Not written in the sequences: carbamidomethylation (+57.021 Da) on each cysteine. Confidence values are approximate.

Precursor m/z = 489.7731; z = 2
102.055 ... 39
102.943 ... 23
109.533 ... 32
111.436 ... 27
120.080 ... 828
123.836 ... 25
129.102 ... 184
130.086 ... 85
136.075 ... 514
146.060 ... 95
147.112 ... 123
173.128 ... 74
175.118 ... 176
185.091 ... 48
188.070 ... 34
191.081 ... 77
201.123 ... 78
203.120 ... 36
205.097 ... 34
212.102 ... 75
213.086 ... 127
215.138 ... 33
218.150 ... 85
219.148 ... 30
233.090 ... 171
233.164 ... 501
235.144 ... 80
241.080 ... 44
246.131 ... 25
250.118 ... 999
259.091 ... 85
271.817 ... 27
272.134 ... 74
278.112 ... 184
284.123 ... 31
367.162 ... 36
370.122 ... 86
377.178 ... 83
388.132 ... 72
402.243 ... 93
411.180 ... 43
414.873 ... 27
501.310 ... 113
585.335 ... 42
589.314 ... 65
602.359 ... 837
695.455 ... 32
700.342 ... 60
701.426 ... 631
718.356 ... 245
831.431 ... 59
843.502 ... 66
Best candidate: NYVTVLNR (highly likely, 95%)
Mods: none
Mass error: +2.3 ppm
Cleavages seen: 5 of 7
Residues the ladder does not order: N1-Y2, L6-N7
Labelled peaks:
imm. Y 136.075
VT-CO internal 173.128
y1 175.118
VT internal 201.123
a2 250.118
y2-NH3 272.134
b2 278.112
b3 377.178
y3 402.243
y4 501.310
y5-NH3 585.335
y5 602.359
y6 701.426

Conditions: For digestion, trypsin was used. Acquired on Q Exactive. The peak lists were processed by MaxQuant, which moves fragments of known charge to their 1+ m/z.